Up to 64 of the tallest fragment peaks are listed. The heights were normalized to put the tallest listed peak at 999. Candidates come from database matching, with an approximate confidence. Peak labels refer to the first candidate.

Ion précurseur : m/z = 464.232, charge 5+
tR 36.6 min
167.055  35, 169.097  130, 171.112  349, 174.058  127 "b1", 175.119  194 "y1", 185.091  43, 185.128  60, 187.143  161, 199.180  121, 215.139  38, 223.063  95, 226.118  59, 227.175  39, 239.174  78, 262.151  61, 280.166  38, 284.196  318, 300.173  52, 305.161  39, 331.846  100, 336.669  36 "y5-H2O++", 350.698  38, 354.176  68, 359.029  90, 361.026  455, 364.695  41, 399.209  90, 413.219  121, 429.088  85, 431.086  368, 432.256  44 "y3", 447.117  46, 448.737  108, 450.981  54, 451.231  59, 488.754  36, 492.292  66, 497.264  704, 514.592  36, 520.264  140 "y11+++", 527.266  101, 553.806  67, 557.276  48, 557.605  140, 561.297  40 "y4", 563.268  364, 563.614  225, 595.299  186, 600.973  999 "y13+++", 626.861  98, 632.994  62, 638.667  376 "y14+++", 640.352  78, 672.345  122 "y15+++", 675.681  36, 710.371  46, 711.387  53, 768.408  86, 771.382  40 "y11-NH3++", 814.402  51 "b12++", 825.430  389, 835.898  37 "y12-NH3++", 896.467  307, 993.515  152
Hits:
1) [Acetyl]-METILEQQRRYHEEKER, probability 0.99
Calculated monoisotopic mass: 2316.1281 Da | Cleavages seen: 9 of 16 | From protein: Splicing factor 3A subunit 3 (SF3A3, Q12874) | Protein's organism: Homo sapiens | Neutral mass: 2316.124 Da | Residues whose order the peaks leave open: L5-E6, Q7-H12, K15-E16

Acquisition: Biological source: Homo sapiens. The sample: clinical group: rheumatoid arthritis; material: CD14+ monocytes; method: LC-MS/MS Q Exactive. Enzyme: trypsin. MS2 fragmentation method: HCD.